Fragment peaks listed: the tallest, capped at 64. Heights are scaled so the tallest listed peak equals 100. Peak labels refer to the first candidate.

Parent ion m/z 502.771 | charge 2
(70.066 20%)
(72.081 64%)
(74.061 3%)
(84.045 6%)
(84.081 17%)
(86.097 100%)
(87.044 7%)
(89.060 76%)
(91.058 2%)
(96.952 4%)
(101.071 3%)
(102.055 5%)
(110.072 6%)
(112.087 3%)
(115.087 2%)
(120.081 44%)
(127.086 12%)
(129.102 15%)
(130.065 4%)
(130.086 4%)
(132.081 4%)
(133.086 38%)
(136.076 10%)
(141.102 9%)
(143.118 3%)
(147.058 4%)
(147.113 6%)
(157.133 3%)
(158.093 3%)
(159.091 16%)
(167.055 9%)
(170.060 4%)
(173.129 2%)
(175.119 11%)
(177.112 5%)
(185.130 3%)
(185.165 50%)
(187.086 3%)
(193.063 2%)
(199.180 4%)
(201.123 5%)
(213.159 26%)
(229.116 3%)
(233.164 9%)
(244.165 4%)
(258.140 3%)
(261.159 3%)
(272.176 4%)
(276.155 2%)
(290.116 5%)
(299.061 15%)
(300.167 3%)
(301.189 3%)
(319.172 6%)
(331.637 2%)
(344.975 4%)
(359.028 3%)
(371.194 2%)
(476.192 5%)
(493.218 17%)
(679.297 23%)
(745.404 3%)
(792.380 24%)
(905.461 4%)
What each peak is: 72.081 (imm(V)) | 86.097 (imm(L/I)) | 112.087 (imm(R-NH3)) | 158.093 (y1-NH3+) | 159.091 (imm(W)) | 175.119 (y1+) | 185.165 (a2+) | 213.159 (b2+) | 319.172 (y3+) | 331.637 (y5-NH3++) | 476.192 (y4-NH3+) | 493.218 (y4+) | 679.297 (y5+) | 792.380 (y6+) | 905.461 (y7+)
Candidates, best first:
#1 VLLWC[Propionamide]GSR - 90%
Modified residues: propionamide on C5 | Molecular formula: C45H73N13O11S | Calculated mass: 1003.5273 Da | Cleavages seen: 6 of 7 | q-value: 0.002 | Neutral mass: 1003.527 Da | Residues the ladder does not order: G6-S7

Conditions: Cleavage enzyme: trypsin. Fragmentation by HCD.